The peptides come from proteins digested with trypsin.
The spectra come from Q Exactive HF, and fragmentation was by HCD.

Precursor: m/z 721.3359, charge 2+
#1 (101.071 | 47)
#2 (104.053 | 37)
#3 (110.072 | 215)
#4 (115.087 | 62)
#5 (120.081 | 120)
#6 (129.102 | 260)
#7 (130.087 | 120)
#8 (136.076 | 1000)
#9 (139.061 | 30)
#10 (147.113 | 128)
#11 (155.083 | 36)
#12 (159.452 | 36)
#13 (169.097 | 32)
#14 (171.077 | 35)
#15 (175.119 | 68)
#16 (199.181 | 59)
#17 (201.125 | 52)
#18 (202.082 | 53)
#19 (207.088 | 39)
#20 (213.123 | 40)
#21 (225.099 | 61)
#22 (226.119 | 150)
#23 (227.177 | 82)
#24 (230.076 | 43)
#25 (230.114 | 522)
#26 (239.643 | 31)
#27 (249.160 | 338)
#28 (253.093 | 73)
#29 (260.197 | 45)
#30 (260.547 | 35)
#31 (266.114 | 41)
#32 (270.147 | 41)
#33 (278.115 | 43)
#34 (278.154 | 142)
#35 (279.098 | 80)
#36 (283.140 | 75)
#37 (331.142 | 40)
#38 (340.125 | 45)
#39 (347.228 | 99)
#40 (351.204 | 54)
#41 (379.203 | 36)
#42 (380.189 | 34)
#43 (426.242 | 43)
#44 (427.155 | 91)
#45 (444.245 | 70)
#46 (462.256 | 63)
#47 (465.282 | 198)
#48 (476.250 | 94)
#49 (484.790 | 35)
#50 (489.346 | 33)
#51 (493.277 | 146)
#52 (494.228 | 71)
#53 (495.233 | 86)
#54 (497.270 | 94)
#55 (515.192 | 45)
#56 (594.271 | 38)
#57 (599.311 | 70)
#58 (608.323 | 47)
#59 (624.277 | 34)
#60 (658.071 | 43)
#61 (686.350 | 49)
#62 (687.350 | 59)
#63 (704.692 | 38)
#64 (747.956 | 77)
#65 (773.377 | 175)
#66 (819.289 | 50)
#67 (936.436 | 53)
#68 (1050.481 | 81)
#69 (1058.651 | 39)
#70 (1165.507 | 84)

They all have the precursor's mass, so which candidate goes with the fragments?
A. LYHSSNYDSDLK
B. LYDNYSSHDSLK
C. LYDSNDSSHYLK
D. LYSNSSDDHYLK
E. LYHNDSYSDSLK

B, LYDNYSSHDSLK.

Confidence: 99%
Interpreted peaks: 110.072: Imm-H | 129.102: y1-H2O | 130.087: y1-NH3 | 136.076: Imm-Y | 147.113: y1 | 249.160: a2 | 260.197: y2 | 340.125: internal SHD | 347.228: y3 | 427.155: internal SSHD | 444.245: y4-H2O | 462.256: y4 | 599.311: y5 | 686.350: y6 | 773.377: y7 | 936.436: y8 | 1050.481: y9 | 1165.507: y10